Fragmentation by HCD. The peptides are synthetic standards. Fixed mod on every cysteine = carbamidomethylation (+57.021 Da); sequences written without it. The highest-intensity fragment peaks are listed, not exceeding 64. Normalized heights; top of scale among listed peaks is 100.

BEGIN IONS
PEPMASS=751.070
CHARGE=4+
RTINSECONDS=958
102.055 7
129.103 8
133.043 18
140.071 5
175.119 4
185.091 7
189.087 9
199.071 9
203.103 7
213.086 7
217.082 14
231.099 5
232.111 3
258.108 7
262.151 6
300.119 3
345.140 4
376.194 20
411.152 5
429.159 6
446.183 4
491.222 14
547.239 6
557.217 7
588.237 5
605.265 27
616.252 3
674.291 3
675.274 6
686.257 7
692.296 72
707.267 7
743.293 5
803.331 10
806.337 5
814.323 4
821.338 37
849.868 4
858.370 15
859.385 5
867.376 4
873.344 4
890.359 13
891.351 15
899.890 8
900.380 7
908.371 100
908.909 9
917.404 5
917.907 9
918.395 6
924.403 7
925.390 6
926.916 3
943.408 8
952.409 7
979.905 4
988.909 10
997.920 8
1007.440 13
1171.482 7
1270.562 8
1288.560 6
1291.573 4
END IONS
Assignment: ETSEQEGAKNDVKDSDTCVSESNDNSR 99%
PTMs: only the fixed ones | Chemical formula: C114H185N37O56S | Monoisotopic mass: 3000.2487 Da | Backbone bonds with an ion: 13 of 26 | Neutral mass: 3000.251 Da
Peak annotations: 175.119: y1 | 262.151: y2 | 376.194: y3 | 491.222: y4 | 605.265: y5 | 692.296: y6 | 821.338: y7 | 908.371: y8 | 1007.440: y9 | 924.403: y25 3+ | 231.099: b2 | 1288.560: b12 | 867.376: b16 2+ | 917.907: b17 2+ | 997.920: b18 2+ | 588.237: y5-NH3 | 674.291: y6-H2O | 675.274: y6-NH3 | 803.331: y7-H2O | 890.359: y8-H2O | 891.351: y8-NH3 | 213.086: b2-H2O | 300.119: b3-H2O | 429.159: b4-H2O | 557.217: b5-H2O | 686.257: b6-H2O | 743.293: b7-H2O | 814.323: b8-H2O | 943.408: b9-NH3 | 1171.482: b11-H2O | 1270.562: b12-H2O | 858.370: b16-H2O 2+ | 988.909: b18-H2O 2+ | 102.055: a1 | 203.103: a2 | 189.087: internal TS | 199.071: internal SE-H2O | 217.082: internal SE | 258.108: internal EQ | 345.140: internal SEQ | 133.043: imm(C(cam))